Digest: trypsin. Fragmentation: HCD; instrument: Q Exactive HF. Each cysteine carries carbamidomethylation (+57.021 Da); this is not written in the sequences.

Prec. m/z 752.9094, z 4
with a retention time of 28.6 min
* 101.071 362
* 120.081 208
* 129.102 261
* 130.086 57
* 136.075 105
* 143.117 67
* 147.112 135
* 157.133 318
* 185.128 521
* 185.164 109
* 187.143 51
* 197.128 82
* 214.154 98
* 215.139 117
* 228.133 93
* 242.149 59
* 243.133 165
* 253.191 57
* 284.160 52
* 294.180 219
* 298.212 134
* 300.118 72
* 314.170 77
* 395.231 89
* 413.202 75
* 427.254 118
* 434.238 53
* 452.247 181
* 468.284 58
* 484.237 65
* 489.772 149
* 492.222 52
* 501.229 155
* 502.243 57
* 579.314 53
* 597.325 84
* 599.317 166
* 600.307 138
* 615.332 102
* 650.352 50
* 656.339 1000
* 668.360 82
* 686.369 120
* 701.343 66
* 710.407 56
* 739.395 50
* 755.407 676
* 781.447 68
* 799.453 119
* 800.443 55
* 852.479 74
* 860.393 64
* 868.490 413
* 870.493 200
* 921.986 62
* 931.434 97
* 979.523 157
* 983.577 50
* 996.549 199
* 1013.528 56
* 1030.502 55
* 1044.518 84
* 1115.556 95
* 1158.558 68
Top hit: LALESTLAAITESLKEGDAVQLVGFGTFK (99%)
Modifications: none
Calculated monoisotopic mass: 3007.6118 Da
Share of listed intensity explained: 78%
Bond coverage: 17 of 28
Measured neutral mass: 3007.608 Da
Order not fixed by the main ion series: L1-A2, S5-T6, L7-A8, T11-D18, A19-V20
What each peak is: immonium Q (101.071), immonium F (120.081), y1-H2O (129.102), y1-NH3 (130.086), y1 (147.112), a2 (157.133), b2 (185.128), internal TL-CO (187.143), internal TL-H2O (197.128), internal QL-CO (214.154), internal TL (215.139), internal VQ (228.133), internal QL (242.149), internal LE (243.133), y2 (294.180), b3 (298.212), internal ALE (314.170), y3 (395.231), b4 (427.254), y4-H2O (434.238), y4 (452.247), y9-H2O++ (489.772), b6-H2O (597.325), y5 (599.317), b6 (615.332), y6 (656.339), b7-H2O (710.407), y7 (755.407), b8-H2O (781.447), b8 (799.453), b9-H2O (852.479), y8 (868.490), b9 (870.493), b18++ (921.986), y9-NH3 (979.523), b10 (983.577), y9 (996.549), y19++ (1013.528)